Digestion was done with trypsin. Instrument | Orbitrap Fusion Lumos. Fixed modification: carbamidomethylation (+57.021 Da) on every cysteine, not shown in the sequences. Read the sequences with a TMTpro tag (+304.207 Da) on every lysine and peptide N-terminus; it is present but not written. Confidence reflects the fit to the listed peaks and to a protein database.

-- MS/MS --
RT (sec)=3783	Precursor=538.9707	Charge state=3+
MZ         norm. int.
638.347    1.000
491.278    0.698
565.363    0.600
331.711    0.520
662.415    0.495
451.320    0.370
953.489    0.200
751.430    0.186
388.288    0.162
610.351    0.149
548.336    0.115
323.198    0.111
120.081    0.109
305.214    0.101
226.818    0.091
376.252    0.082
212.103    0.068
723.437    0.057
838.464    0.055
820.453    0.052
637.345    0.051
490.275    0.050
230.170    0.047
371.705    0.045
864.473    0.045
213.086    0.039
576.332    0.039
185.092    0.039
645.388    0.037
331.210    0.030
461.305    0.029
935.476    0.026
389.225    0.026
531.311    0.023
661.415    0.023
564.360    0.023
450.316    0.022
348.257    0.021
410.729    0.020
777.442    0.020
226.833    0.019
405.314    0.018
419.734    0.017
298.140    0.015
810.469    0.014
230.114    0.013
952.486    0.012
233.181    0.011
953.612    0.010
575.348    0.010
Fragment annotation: imm(F) 120.08 | int. DP-CO 185.09 | int. PN 212.10 | int. DP 213.09 | intact tag 305.21 | y3-NH3²⁺ 323.20 | y3²⁺ 331.71 | a1 348.26 | b1 376.25 | y4²⁺ 389.23 | y1 451.32 | b2 491.28 | y2-NH3 548.34 | y2 565.36 | a3 610.35 | b3 638.35 | y3-NH3 645.39 | y3 662.42 | a4 723.44 | b4 751.43 | y4 777.44 | a5 810.47 | b5-H2O 820.45 | b5 838.46 | y5 864.47 | b6-H2O 935.48 | b6 953.49
Candidate: ADFLSDPNK, probability 0.99
Mods: only the fixed ones | Formula: C60[13C]14H117N13[15N]4O22 | Calculated monoisotopic mass: 1613.8910 Da | Mass error: -0.5 ppm | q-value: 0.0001 | Order not shown by the fragments: none